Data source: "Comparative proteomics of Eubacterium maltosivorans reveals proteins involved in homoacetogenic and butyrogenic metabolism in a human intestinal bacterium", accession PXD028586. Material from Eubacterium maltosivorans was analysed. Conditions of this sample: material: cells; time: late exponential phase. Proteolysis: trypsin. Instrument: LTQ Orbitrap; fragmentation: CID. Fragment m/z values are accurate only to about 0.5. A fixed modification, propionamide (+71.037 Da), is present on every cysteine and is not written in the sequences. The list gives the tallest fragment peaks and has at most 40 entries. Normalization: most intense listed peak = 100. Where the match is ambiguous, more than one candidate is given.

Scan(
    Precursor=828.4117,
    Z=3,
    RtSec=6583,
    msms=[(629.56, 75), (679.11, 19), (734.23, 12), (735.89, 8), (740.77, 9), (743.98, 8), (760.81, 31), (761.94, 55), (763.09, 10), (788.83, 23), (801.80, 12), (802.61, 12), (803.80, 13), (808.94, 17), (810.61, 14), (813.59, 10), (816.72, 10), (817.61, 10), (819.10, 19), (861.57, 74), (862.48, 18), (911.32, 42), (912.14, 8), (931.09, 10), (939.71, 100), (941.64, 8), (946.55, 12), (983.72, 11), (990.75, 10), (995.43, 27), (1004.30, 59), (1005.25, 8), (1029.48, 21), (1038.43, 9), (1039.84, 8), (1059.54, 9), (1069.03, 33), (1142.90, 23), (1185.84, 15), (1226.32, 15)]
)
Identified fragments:
629.56 y11^2
679.11 y12^2
743.98 b13^2
760.81 y13^2
761.94 y20^3
803.80 y14^2
861.57 y15^2
911.32 y16^2
939.71 y17^2
1004.30 y18^2
1185.84 y21^2
Call: LSFEEGVDSYVPYAGPLRDNVR [good]
Mods: none
Calculated mass: 2482.2129 Da
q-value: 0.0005
Order not fixed by the main ion series: F3-E4, P12-Y13, A14-R22